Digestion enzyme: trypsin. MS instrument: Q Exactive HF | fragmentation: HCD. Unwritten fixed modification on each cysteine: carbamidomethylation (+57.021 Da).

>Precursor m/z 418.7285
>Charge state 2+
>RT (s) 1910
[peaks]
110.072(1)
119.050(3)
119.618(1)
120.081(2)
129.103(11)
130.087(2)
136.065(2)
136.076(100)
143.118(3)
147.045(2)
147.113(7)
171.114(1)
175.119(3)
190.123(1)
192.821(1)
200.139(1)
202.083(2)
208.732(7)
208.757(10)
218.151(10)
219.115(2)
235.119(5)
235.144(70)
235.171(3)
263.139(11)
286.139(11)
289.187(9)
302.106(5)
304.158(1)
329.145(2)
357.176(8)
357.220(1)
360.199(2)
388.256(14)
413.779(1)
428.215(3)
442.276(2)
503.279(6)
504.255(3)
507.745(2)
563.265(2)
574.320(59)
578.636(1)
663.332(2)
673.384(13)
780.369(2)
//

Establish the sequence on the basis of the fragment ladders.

Precursor m/z 418.7285 at 2+ works out to 835.442 Da neutral mass.

y-ion ladder, read starting at the C-terminus, from H2O plus a proton (19.018):
y1 147.113: +128.095 = K
y2 218.151: +71.038 = A
y3 289.187: +71.036 = A
y4 388.256: +99.069 = V
y5 503.279: +115.023 = D
y6 574.320: +71.041 = A
y7 673.384: +99.064 = V
Spacing between the final y ion and MH+: 163.07 = Y

The matched peptide reads YVADVAAK and has a calculated mass of 835.444 Da.

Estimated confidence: secure, 99%
Annotated peaks: [(136.08, "imm Y"), (235.14, "a(2)"), (574.32, "y(6)"), (388.26, "y(4)"), (673.38, "y(7)"), (286.14, "VAD internal"), (129.10, "y(1)-H2O"), (263.14, "b(2)"), (218.15, "y(2)"), (289.19, "y(3)"), (357.18, "ADVA internal"), (147.11, "y(1)"), (503.28, "y(5)"), (143.12, "VA-CO internal"), (130.09, "y(1)-NH3"), (200.14, "y(2)-H2O"), (171.11, "VA internal")]